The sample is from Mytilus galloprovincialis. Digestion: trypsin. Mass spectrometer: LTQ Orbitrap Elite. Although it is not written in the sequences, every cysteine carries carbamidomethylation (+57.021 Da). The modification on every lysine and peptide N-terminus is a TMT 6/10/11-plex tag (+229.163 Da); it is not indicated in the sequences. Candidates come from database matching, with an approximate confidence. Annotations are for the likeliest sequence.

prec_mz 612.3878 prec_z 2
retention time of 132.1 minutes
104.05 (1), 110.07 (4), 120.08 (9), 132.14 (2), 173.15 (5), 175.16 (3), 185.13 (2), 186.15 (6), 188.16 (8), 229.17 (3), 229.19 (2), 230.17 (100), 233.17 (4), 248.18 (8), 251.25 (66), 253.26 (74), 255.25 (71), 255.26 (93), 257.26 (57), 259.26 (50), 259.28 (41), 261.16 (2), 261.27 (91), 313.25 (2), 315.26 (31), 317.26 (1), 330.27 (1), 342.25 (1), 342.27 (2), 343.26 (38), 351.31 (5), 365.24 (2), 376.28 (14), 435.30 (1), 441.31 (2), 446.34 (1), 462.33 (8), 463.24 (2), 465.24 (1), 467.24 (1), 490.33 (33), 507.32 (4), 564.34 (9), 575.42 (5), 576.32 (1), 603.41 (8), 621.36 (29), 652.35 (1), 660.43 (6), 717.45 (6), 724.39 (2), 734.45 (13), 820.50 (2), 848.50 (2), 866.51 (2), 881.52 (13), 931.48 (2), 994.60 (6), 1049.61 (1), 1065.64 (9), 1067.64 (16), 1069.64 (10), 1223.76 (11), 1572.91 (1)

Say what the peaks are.
m/z 376.28: y1 +K
m/z 507.32: y2 +M
m/z 564.34: y3 +G
m/z 621.36: y4 +G
m/z 734.45: y5 +I
m/z 881.52: y6 +F
m/z 343.26: b1 +L
m/z 490.33: b2 +F
m/z 603.41: b3 +I
m/z 660.43: b4 +G
m/z 717.45: b5 +G
m/z 848.50: b6 +M
m/z 315.26: a1
m/z 462.33: a2
m/z 575.42: a3
m/z 820.50: a6
m/z 1223.76: prec
m/z 104.05: M immonium
m/z 120.08: F immonium
m/z 230.17: tag ion

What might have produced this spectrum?
LFIGGMK - confident

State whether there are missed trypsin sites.
No, none.

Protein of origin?
Heterogeneous nuclear ribonucleoprotein A1/A3 (MGAL_10B024018, A0A8B6D100), residues 137 to 143.

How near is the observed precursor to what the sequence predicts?
Computed m/z 612.3829, giving +7.9 ppm error.